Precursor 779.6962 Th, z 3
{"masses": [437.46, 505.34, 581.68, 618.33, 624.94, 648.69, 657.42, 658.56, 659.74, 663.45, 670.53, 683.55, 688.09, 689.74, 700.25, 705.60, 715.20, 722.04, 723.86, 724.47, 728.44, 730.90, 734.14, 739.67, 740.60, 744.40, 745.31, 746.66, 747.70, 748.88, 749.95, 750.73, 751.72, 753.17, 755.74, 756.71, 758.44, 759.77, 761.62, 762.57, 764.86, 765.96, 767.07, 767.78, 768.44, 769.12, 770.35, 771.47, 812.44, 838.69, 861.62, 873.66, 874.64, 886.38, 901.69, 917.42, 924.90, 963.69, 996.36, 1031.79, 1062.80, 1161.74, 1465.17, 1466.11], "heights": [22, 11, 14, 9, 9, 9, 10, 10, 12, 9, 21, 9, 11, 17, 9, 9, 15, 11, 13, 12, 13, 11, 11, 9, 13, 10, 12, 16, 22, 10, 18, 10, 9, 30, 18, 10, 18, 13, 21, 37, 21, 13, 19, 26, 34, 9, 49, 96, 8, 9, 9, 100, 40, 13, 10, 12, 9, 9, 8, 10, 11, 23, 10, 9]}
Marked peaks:
- y8 2+, 437.46
- b4, 505.34
- y5, 618.33
- b13 2+, 624.94
- b6, 663.45
- y13 2+, 688.09
- y7-H2O, 758.44
- y18 2+ or y8, 873.66
- y19 2+, 917.42
- b21 2+, 1031.79
- b12, 1161.74
Possible peptides:
* FEEVSAGN(deam)GAVVSSEPASVNEEK | 75%
* none of these | 25%
Observed mass: 2336.067 Da

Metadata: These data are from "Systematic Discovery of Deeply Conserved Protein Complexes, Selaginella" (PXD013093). The origin of the sample is Selaginella moellendorffii. The sample: run type: fraction series; material: green tissue; extract: native protein extract, size exclusion chromatography; fraction: SEC fraction 05. Protein digestion was performed with trypsin. Measured on Orbitrap Fusion Lumos. The fragment scans are low resolution (about ±0.5 m/z).